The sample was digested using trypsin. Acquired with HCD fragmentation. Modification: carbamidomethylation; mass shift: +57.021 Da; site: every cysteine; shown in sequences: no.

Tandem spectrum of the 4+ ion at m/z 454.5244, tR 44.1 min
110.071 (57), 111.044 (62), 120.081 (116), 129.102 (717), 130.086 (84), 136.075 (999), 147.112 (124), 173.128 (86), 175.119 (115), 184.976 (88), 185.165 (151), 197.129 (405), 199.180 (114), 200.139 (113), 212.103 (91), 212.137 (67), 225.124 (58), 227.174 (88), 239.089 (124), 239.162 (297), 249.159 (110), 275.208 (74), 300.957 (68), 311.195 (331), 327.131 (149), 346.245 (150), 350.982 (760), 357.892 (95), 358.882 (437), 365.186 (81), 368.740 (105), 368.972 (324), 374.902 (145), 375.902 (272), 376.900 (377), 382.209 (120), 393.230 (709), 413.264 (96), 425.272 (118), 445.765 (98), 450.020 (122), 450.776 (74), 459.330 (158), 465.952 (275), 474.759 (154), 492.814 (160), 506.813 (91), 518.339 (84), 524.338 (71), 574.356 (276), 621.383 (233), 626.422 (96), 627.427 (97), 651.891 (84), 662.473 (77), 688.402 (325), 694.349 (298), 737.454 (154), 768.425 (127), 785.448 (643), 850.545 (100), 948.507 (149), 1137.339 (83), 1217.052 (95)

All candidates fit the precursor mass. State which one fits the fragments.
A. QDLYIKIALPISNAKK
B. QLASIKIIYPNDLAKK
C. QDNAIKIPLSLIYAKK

Answer: B
Totals of matched b and y ions: 3 for A, 11 for B and 4 for C.

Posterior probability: 0.99
Fragment assignments: y1-H2O+ = 129.102; y1-NH3+ = 130.086; imm Y = 136.075; y1+ = 147.112; b2-NH3+ = 225.124; y2+ = 275.208; internal PND = 327.131; y3+ = 346.245; b7-H2O++ = 368.740; b4-H2O+ = 382.209; y7++ = 393.230; prec-H2O++++ = 450.020; y4+ = 459.330; y8++ = 474.759; b9-H2O++ = 506.813; y5+ = 574.356; y11++ = 651.891; y6+ = 688.402; b7-NH3+ = 737.454; y7-NH3+ = 768.425; y7+ = 785.448; b8-NH3+ = 850.545; y8+ = 948.507